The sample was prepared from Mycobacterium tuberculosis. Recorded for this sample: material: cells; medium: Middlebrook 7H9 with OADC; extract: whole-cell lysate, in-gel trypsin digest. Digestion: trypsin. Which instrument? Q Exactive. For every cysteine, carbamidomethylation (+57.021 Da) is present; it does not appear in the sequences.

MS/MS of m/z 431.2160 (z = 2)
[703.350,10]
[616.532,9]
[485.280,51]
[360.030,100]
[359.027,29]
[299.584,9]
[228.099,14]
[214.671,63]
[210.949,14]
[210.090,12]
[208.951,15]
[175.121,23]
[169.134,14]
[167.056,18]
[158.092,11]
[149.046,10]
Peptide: ASSMPVNR - very likely
Mods: none; Chemical formula: C34H60N12O12S; Matched intensity: 27%; Cleavages seen: 3 of 7; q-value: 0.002; Precursor neutral mass: 860.417 Da; Order not fixed by the main ion series: A1-S2, S3-M4, P5-N7
Peak labels:
[703.350,10] (y6)
[616.532,9] (unknown)
[485.280,51] (y4)
[360.030,100] (unknown)
[359.027,29] (unknown)
[299.584,9] (unknown)
[228.099,14] (b3-H2O)
[214.671,63] (unknown)
[210.949,14] (unknown)
[210.090,12] (unknown)
[208.951,15] (unknown)
[175.121,23] (y1)
[169.134,14] (unknown)
[167.056,18] (unknown)
[158.092,11] (y1-NH3)
[149.046,10] (unknown)